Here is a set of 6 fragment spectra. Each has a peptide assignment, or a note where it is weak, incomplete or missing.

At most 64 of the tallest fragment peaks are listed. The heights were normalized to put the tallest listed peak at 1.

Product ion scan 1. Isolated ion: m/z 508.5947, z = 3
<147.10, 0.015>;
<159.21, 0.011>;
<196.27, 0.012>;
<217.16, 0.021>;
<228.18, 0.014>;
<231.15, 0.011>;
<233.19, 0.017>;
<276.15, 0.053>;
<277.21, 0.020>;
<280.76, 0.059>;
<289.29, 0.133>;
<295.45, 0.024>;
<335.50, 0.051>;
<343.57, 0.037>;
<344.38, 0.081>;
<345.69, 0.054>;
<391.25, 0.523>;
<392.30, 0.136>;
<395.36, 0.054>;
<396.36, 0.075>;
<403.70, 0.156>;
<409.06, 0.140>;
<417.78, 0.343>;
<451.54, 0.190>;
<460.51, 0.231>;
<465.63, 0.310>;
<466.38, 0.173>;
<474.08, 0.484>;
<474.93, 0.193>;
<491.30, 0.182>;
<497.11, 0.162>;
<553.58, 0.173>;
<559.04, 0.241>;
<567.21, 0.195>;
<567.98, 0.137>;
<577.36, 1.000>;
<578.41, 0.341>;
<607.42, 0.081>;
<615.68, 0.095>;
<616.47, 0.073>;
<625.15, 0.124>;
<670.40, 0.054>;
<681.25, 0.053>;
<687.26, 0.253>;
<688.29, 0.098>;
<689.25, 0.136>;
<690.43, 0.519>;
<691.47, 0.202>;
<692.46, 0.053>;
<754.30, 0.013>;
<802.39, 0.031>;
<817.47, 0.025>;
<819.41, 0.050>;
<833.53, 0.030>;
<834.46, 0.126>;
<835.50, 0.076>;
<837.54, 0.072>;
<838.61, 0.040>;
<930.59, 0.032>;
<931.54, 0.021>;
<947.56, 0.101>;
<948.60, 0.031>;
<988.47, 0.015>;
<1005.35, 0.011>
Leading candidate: FKEANN(-17.03)FLWPFK
Match confidence: about even
Next best: FKEAN(-17.03)NFLWPFK (less likely)
The peaks do not settle the modification site.
Fragment assignments for the leading candidate: 147.10 y1+; 159.21 imm W; 289.29 y4++; 344.38 b6++; 345.69 y5++; 391.25 y3+; 392.30 y3+ isotope; 417.78 b7++; 474.08 b8++; 567.21 b9++; 577.36 y4+; 578.41 y4+ isotope; 615.68 b10++ or y10-H2O++; 625.15 y10++; 670.40 b6-NH3+; 687.26 b6+; 688.29 b6+ isotope; 689.25 b11++ or y11++; 690.43 y5+; 691.47 y5+ isotope; 817.47 b7-NH3+; 834.46 b7+; 835.50 b7+ isotope; 837.54 y6+; 838.61 y6+ isotope; 947.56 b8+; 948.60 b8+ isotope

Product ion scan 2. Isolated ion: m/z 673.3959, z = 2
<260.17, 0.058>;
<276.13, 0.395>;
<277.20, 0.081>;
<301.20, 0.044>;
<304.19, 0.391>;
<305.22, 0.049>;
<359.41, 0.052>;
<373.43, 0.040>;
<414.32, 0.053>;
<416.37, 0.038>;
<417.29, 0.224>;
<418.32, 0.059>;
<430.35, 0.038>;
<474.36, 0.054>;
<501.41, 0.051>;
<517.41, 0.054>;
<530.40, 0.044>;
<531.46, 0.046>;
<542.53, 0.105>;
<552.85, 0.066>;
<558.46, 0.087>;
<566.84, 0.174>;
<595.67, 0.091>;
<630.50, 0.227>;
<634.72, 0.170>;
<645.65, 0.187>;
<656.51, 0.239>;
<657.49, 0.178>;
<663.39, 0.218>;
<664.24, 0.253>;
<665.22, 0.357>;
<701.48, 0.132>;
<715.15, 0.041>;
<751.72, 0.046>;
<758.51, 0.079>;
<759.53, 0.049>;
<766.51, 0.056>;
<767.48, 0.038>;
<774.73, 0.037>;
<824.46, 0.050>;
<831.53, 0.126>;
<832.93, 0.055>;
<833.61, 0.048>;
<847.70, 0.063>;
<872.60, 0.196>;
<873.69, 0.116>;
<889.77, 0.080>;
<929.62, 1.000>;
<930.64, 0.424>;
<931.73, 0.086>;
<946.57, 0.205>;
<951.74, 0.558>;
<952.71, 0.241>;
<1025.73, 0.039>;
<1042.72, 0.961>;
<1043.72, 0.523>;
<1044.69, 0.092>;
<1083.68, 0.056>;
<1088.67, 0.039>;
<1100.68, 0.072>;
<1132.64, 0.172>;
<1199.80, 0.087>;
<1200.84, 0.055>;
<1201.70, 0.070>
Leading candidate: (+57.02)-VFIGNLNTALVK
Match confidence: highly likely
Modifications: carbamidomethylation on the N-terminus; Explained intensity: 56%; Residues the ladder does not order: none
Fragment assignments: 276.13 a2+; 304.19 b2+; 359.41 y3+; 417.29 b3+; 418.32 b3+ isotope; 430.35 y4+; 474.36 b4+; 531.46 y5+; 595.67 y11++; 645.65 y6+; 664.24 p-H2O++; 701.48 b6+; 758.51 y7+; 759.53 y7+ isotope; 872.60 y8+; 873.69 y8+ isotope; 929.62 y9+; 930.64 y9+ isotope; 1025.73 y10-NH3+; 1042.72 y10+; 1043.72 y10+ isotope; 1083.68 b10-NH3+; 1100.68 b10+; 1199.80 b11+; 1200.84 b11+ isotope

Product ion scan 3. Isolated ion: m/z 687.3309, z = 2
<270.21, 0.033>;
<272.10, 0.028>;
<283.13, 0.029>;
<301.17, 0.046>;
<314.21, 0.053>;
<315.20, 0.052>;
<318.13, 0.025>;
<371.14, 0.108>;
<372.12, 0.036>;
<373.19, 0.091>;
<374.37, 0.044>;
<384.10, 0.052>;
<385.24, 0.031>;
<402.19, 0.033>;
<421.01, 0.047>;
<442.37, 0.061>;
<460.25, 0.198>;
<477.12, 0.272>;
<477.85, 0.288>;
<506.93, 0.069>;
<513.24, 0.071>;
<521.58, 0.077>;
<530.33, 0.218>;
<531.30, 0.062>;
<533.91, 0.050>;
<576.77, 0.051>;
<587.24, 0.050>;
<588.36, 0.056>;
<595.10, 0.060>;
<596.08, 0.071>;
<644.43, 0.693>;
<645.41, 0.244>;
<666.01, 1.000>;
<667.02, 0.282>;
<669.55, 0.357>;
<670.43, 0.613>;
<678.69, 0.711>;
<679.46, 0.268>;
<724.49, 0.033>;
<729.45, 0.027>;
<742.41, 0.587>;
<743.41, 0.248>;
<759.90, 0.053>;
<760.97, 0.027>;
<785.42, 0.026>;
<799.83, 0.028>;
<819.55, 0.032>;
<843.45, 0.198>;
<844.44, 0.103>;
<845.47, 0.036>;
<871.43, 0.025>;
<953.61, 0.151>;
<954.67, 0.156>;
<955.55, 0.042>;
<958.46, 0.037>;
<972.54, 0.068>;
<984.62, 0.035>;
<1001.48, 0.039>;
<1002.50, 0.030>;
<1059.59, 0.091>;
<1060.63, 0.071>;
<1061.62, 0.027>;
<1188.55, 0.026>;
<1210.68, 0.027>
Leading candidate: (+43.01)-AAESETPGKSPEK
Match confidence: highly likely
Modifications: carbamylation on the N-terminus; Explained intensity: 40%; Source protein: Ribosomal L1 domain-containing protein 1 (RSL1D1, O76021); Species: Homo sapiens; Residues the ladder does not order: A1-A2, P11-K13
Fragment assignments: 373.19 y3+; 384.10 b4-H2O+; 402.19 b4+; 460.25 y4+; 477.85 y9-H2O++; 513.24 b5-H2O+; 530.33 y10++; 588.36 y5+; 645.41 y6+; 678.69 p-H2O++; 724.49 y7-H2O+; 729.45 b7+; 742.41 y7+; 743.41 y7+ isotope; 843.45 y8+; 844.44 y8+ isotope; 972.54 y9+; 1001.48 b10+; 1002.50 b10+ isotope; 1059.59 y10+; 1060.63 y10+ isotope; 1188.55 y11+

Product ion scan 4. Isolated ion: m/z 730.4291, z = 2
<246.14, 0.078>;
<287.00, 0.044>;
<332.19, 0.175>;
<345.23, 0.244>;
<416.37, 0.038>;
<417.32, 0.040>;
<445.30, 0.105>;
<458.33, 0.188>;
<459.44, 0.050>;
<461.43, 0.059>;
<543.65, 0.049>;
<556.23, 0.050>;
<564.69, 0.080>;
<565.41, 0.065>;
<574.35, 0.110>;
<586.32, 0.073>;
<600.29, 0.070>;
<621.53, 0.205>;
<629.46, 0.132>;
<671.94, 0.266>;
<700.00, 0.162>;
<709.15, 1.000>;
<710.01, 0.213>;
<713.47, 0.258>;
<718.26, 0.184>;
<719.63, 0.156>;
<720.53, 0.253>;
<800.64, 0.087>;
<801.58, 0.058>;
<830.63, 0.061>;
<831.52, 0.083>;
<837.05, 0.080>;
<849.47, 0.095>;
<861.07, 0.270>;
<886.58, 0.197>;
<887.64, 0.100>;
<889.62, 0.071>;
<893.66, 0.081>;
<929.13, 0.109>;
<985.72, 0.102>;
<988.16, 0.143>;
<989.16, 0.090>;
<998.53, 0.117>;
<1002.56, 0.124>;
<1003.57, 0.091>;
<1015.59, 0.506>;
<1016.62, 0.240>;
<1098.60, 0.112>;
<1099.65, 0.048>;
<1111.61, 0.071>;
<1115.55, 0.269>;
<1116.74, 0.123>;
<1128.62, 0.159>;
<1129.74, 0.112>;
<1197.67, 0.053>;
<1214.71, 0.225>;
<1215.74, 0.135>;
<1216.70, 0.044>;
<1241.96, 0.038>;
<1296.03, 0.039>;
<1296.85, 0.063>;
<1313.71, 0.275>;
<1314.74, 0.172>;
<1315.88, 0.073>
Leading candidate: AFLIEEQK(+43.01)IVVK
Match confidence: highly likely
Modifications: carbamylation on K8; Explained intensity: 51%; Residues the ladder does not order: A1-F2, E6-Q7
Fragment assignments: 246.14 y2+; 332.19 b3+; 345.23 y3+; 417.32 a4+; 445.30 b4+; 458.33 y4+; 459.44 y4+ isotope; 556.23 b5-H2O+; 574.35 b5+; 621.53 y10++; 629.46 y5+; 831.52 b7+; 886.58 y7+; 887.64 y7+ isotope; 998.53 y8-NH3+; 1002.56 b8+; 1003.57 b8+ isotope; 1015.59 y8+; 1016.62 y8+ isotope; 1098.60 b9-NH3+; 1099.65 b9-NH3+ isotope; 1111.61 y9-NH3+; 1115.55 b9+; 1116.74 b9+ isotope; 1128.62 y9+; 1129.74 y9+ isotope; 1197.67 b10-NH3+; 1214.71 b10+; 1215.74 b10+ isotope; 1296.85 b11-NH3+; 1313.71 b11+; 1314.74 b11+ isotope

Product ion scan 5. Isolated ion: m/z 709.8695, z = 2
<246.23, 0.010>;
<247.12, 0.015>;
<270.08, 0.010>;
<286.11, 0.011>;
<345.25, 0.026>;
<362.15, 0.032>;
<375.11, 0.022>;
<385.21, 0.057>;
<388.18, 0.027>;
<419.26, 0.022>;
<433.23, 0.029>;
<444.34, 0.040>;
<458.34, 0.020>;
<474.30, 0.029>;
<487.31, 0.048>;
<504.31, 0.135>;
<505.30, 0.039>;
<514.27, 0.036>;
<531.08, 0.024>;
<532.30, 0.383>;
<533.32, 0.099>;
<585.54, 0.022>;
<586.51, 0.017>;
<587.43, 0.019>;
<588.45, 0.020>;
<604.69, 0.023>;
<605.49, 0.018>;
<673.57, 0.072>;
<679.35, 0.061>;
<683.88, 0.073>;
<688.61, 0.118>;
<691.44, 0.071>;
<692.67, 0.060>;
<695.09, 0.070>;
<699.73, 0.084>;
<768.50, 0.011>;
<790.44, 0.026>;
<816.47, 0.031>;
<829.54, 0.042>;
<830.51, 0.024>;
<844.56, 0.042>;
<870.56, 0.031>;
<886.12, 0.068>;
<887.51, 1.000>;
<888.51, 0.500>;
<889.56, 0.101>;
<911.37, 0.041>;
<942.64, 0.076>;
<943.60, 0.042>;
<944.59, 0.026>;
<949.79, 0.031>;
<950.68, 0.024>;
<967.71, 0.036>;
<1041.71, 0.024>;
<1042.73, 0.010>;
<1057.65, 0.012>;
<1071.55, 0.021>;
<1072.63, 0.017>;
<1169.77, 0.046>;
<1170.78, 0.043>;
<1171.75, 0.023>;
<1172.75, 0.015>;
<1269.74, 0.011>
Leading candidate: VFDGIPPPYDK(+43.01)K
Match confidence: more likely than not
Next best: VFDGIPPPYDKK(+43.01) (less likely)
The peaks do not settle the modification site.
Fragment assignments for the leading candidate: 247.12 b2+; 362.15 b3+; 419.26 b4+; 433.23 y3+; 444.34 y7++; 504.31 a5+; 514.27 b5-H2O+; 532.30 b5+; 533.32 b5+ isotope; 790.44 y6+; 870.56 y7-NH3+; 887.51 y7+; 888.51 y7+ isotope

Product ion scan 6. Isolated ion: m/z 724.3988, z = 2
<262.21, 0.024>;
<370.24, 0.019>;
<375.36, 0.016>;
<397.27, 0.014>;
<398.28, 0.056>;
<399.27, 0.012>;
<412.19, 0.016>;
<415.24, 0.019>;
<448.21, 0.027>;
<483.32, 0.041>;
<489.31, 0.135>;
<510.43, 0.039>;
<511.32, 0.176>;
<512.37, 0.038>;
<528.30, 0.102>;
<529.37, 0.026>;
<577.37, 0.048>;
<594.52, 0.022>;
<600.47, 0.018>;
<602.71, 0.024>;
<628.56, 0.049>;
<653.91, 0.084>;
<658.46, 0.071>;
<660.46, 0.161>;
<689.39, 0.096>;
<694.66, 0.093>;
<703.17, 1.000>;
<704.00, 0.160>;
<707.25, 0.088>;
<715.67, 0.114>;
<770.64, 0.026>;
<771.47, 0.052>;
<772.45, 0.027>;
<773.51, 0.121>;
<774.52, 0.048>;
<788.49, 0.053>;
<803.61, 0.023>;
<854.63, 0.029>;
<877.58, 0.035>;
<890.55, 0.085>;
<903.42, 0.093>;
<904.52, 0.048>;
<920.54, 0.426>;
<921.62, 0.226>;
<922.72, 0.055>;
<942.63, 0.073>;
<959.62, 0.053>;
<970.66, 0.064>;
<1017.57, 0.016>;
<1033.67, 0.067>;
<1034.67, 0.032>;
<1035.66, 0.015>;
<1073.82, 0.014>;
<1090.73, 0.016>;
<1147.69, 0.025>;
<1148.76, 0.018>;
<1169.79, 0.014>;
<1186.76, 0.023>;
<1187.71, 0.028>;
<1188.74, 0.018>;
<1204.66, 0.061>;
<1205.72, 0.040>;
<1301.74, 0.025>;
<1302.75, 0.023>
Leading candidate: SGVGNIFIK(+43.01)NLDK
Match confidence: highly likely
Modifications: carbamylation on K9; Explained intensity: 51%; Residues the ladder does not order: S1-V3
Fragment assignments: 262.21 y2+; 375.36 y3+; 397.27 b5-H2O+; 398.28 b5-NH3+; 399.27 b5-NH3+ isotope; 415.24 b5+; 489.31 y4+; 510.43 b6-H2O+; 511.32 b6-NH3+; 512.37 b6-NH3+ isotope; 528.30 b6+; 529.37 b6+ isotope; 658.46 b7-NH3+; 660.46 y5+; 715.67 p-H2O++; 771.47 b8-NH3+; 772.45 b8-NH3+ isotope; 773.51 y6+; 774.52 y6+ isotope; 788.49 b8+; 920.54 y7+; 921.62 y7+ isotope; 942.63 b9-NH3+; 959.62 b9+; 1033.67 y8+; 1034.67 y8+ isotope; 1147.69 y9+; 1148.76 y9+ isotope; 1187.71 y10-NH3+; 1188.74 y10-NH3+ isotope; 1204.66 y10+; 1205.72 y10+ isotope; 1301.74 b12+; 1302.75 b12+ isotope

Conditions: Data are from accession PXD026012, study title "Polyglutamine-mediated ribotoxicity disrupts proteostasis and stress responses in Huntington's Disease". The study's record names Homo sapiens and Mus musculus. The study asks how polyglutamine-expanded huntingtin disrupts translation, leading to ribosome pausing, collisions and eIF5A depletion in Huntington's disease models. Proteomics was done on isolated polysomes, including RNase-digested polysomes, and on detergent-resistant aggregate fractions from HD mouse brain and cultured cells. Peptides were generated by digestion with trypsin. Fragments were measured at unit resolution, so match them within 0.5 m/z.